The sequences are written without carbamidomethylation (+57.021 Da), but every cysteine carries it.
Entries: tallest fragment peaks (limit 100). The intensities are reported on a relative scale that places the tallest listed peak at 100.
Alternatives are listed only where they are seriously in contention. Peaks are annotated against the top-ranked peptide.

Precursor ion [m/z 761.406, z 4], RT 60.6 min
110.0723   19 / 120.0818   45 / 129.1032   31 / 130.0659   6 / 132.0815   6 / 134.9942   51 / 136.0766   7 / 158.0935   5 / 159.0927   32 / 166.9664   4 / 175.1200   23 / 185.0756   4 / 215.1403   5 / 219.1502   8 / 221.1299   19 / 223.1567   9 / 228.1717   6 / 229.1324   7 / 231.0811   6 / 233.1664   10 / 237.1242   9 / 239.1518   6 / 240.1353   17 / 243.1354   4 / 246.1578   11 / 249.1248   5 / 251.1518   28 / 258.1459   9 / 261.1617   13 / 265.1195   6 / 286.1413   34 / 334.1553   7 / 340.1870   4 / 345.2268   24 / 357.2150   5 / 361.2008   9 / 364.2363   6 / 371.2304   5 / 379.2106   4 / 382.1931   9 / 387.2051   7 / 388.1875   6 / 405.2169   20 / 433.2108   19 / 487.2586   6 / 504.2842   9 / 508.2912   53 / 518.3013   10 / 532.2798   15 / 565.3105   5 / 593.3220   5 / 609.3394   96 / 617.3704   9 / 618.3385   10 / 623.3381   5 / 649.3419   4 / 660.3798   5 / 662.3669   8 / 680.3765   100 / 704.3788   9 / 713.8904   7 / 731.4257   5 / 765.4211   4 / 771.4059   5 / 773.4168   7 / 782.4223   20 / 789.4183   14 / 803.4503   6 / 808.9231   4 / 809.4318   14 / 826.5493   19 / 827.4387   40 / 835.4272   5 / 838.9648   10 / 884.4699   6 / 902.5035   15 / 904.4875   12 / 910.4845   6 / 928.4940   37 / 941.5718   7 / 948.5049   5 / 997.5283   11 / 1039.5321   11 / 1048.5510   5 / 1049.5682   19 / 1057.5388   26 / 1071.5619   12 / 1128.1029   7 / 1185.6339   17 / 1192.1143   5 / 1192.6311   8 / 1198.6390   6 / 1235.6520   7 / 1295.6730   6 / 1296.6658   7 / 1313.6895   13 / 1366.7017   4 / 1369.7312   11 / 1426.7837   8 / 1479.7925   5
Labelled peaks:
y1+ 175.1200
y2+ 246.1578
y3+ 345.2268
y4+ 508.2912
y5+ 609.3394
y6+ 680.3765
y7+ 827.4387
y8+ 928.4940
y9+ 1057.5388
y10+ 1185.6339
y10++ 593.3220
y11+ 1313.6895
y12+ 1426.7837
y12++ 713.8904
y13++ 782.4223
y14++ 838.9648
y15++ 904.4875
y16++ 997.5283
y19++ 1192.1143
b3+ 286.1413
b4+ 433.2108
b5+ 532.2798
b6+ 660.3798
b7+ 789.4183
b8+ 902.5035
b9+ 1049.5682
b10+ 1235.6520
b11+ 1366.7017
b12+ 1479.7925
b13++ 808.9231
y1-NH3+ 158.0935
y2-NH3+ 229.1324
y6-H2O+ 662.3669
y7-H2O+ 809.4318
y7-H2O++ 405.2169
y8-H2O+ 910.4845
y9-H2O+ 1039.5321
y11-H2O+ 1295.6730
y11-NH3+ 1296.6658
y13-H2O++ 773.4168
b7-H2O+ 771.4059
a3+ 258.1459
a5+ 504.2842
int EL-CO 215.1403
int TF-CO 221.1299
int LH-CO 223.1567
int VK 228.1717
int LF-CO 233.1664
int TY-CO 237.1242
int EL 243.1354
int TF 249.1248
int LH 251.1518
int LF 261.1617
int TY 265.1195
int FW 334.1553
int VKE 357.2150
int LHL 364.2363
int KEL 371.2304
int HLQ 379.2106
int MLH 382.1931
int KELF 518.3013
imm. H 110.0723
imm. F 120.0818
imm. Y 136.0766
imm. W 159.0927
Best match: GDLFVKELFWMLHLQKETFATYVAR
P(correct): 0.99
Backbone bonds with an ion: 22 of 24
From protein: Izumo sperm-egg fusion protein 1 (IZUMO1, Q8IYV9)
Position in protein: 104-128
Organism: Homo sapiens

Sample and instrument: organism=Homo sapiens. Enzyme used for proteolysis: trypsin. MS2 fragmentation method: HCD.